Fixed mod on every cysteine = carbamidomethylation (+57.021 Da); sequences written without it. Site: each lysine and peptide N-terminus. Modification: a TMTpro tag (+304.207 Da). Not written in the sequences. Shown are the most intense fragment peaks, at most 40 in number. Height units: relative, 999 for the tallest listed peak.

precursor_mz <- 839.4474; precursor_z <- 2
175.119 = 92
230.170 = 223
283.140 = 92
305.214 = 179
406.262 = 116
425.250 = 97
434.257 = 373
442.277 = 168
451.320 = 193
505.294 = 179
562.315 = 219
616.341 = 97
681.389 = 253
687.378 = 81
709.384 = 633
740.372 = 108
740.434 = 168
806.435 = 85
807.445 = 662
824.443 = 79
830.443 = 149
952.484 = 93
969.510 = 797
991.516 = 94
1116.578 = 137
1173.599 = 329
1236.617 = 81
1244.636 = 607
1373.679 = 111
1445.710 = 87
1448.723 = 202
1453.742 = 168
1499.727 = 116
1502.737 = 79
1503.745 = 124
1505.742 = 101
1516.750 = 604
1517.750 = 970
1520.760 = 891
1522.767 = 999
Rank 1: EAGFPGQASSPLGR (almost certain)
PTMs: only the fixed ones
Monoisotopic mass: 1676.8807 Da
Bond coverage: 9 of 13
Protein: Atypical kinase COQ8A, mitochondrial (COQ8A, Q8NI60)
Species: Homo sapiens
Neutral mass: 1676.880 Da
Annotation: y10 969.51, b4 709.38, y13 1244.64, b1 434.26, y12 1173.60, a4 681.39, b3 562.32, b2 505.29, cleaved tag 305.21, y4 442.28, p-H2O 2+ 830.44, y11 1116.58, a1 406.26, y4-NH3 425.25, y6 616.34, b7 991.52, y10-NH3 952.48, internal-PGQ 283.14, y1 175.12, b5 806.44, y7 687.38, b10 1236.62

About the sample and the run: Material from Homo sapiens was analysed. Conditions of this sample: strain: GSC456; material: glioblastoma stem cells; health: glioblastoma; fraction: 04. Digestion protease: trypsin. For these measurements the instrument was Orbitrap Fusion Lumos and fragmentation was done by HCD.